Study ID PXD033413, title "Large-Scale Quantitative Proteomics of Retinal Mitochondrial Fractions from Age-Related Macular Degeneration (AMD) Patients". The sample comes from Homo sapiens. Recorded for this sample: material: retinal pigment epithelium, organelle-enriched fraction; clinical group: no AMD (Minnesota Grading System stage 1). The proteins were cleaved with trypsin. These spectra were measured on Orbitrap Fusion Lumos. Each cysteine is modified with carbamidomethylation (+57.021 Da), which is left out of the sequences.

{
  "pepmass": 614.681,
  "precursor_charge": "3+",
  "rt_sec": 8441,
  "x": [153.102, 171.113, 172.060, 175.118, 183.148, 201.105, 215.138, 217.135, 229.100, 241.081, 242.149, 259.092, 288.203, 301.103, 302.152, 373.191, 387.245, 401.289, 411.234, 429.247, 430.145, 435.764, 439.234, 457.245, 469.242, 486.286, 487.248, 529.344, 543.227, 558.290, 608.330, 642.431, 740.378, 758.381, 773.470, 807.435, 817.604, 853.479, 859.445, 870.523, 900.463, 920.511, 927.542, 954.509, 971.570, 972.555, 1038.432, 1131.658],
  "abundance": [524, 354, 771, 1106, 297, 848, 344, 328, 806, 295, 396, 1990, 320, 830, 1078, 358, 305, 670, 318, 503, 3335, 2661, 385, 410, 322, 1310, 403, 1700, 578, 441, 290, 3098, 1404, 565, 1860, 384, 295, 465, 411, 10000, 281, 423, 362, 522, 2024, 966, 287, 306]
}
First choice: LGMIAGGTGITPMLQLIR, probability 99%
Formula: C81H144N22O22S2
Monoisotopic mass: 1841.0267 Da
Cleavages seen: 11 of 17
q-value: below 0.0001
Observed mass: 1841.021 Da
Ions assigned: 870.523 = y7, 642.431 = y5, 435.764 = y7++, 971.570 = y8, 773.470 = y6, 529.344 = y4, 740.378 = b9-H2O, 486.286 = y8++, 175.118 = y1, 302.152 = b3, 201.105 = int(PM-CO), 229.100 = int(PM), 401.289 = y3, 758.381 = b9, 153.102 = b2-H2O, 954.509 = b11-H2O, 242.149 = int(LQ), 373.191 = int(MLQ), 171.113 = b2, 215.138 = int(IT), 288.203 = y2